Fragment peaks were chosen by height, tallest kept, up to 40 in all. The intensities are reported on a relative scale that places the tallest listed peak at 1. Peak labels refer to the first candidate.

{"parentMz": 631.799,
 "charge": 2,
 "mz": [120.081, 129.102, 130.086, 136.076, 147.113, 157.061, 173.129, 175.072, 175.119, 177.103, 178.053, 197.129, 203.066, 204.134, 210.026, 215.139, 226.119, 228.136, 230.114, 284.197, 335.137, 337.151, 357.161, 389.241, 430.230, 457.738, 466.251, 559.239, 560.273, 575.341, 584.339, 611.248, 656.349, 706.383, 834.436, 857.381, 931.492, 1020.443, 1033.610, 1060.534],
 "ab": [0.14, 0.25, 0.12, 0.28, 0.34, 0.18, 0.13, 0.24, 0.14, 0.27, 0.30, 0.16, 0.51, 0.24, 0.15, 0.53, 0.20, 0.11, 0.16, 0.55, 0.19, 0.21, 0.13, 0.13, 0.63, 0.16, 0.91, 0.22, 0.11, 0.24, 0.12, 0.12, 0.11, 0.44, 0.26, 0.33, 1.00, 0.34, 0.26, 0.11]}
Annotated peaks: 147.113: y_1 +K | 389.241: y_3 +LE | 575.341: y_5 +SV | 706.383: y_6 +M | 834.436: y_7 +Q | 931.492: y_8 +P | 466.251: y_8(2+) | 1060.534: y_9 +E | 203.066: b_2 +SD | 129.102: y_1-H2O | 130.086: y_1-NH3 | 457.738: y_8-NH3(2+) | 175.072: a_2 | 226.119: internal-PQ | 357.161: internal-PQM
Proposed peptide: SDEPQMSVLEK
Confidence: high
Modifications: none | Chemical formula: C52H87N13O21S | Calculated monoisotopic mass: 1261.5860 Da | Bond coverage: 7 of 10 | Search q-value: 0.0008 | Order taken from the database: S1-D2, S7-V8, L9-E10

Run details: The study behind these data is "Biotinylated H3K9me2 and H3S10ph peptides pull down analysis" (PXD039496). The sample under study is from Mus musculus. Mouse spermatogonial stem cells were differentiated in vitro for 48 h by co-culture with testicular somatic cells, and lysates were used for pull-down with biotinylated histone H3 peptides. Unmodified H3, H3K9me2 and H3S10ph peptide baits (three replicates each) were compared to identify modification-specific binding proteins. Sample details: strain: EGFP-SSC cell line; material: spermatogonial stem cell lysate; treatment: H3S10ph peptide bait; time: 48 h differentiation co-culture; extract: biotin-streptavidin peptide pull-down, on-bead digest. The digesting enzyme was trypsin. MS used: Orbitrap Fusion Lumos. These are deconvoluted peaks, so an ion of higher charge, the precursor included, can appear at its 1+ m/z.